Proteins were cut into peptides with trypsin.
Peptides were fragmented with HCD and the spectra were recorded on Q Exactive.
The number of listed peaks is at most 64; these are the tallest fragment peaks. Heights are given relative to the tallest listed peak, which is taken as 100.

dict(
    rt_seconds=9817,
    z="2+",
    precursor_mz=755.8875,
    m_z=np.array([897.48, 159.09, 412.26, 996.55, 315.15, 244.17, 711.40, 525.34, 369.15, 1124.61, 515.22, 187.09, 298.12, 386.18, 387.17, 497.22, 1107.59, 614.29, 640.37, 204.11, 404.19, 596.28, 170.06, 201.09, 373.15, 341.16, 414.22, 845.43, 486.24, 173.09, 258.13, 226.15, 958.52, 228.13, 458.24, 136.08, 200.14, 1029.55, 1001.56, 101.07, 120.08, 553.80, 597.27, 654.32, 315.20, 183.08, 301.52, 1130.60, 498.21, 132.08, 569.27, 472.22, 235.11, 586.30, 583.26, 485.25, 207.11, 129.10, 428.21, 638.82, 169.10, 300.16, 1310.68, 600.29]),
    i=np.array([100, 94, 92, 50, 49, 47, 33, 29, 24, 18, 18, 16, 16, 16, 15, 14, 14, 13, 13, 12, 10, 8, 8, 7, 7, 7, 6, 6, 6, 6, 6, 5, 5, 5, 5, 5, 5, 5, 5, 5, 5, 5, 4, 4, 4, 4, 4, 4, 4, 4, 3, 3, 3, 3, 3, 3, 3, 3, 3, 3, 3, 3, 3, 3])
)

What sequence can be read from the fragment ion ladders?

The precursor's neutral mass is 1509.760 Da, given m/z 755.8875 and charge 2+.

The y ions, taken from the C-terminus, build up from water plus a proton (19.018):
y2 244.17: +225.15 = a gap, perhaps K + P
y3 315.20: +71.03 = A
y4 412.26: +97.06 = P
y5 525.34: +113.08 = L/I
y6 640.37: +115.03 = D
y7 711.40: +71.03 = A
y8 897.48: +186.08 = W
y9 996.55: +99.07 = V
y10 1124.61: +128.06 = Q
y11 1310.68: +186.07 = W
Step from the last y ion to MH+: 200.09 = a gap, perhaps A + E

b-ion ladder, read starting at the N-terminus, from a single proton (1.007):
b2 201.09: +200.08 = a gap, perhaps A + E
b3 387.17: +186.08 = W
b4 515.22: +128.05 = Q
b5 614.29: +99.07 = V

Putting the steps together: {200.08}WQVWADLPA{225.15}. This is not a full sequence. Read L as L or I.

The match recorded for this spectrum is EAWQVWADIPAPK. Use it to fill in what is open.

200.08 Da is EA, whose residues add up to 200.080.
225.15 Da is PK, whose residues add up to 225.148.
Peptide mass: 1509.762 Da (calculated).

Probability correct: 0.99
Annotation:
Q immonium 101.07
y1-H2O 129.10
W immonium 159.09
int PA 169.10
a2 173.09
b2-H2O 183.08
int QV-CO 200.14
b2 201.09
y2-H2O 226.15
int QV 228.13
y2 244.17
int AW 258.13
int ADI 300.16
int WQ 315.15
y3 315.20
b3-H2O 369.15
int WAD 373.15
int AWQ 386.18
b3 387.17
y4 412.26
int VWAD 472.22
int AWQV 485.25
int WADI 486.24
b4-H2O 497.22
b4 515.22
y5 525.34
y10-H2O++ 553.80
a5 586.30
b5-H2O 596.28
b5-NH3 597.27
b5 614.29
y6 640.37
y7 711.40
y8 897.48
y9 996.55
y10-NH3 1107.59
y10 1124.61
y11 1310.68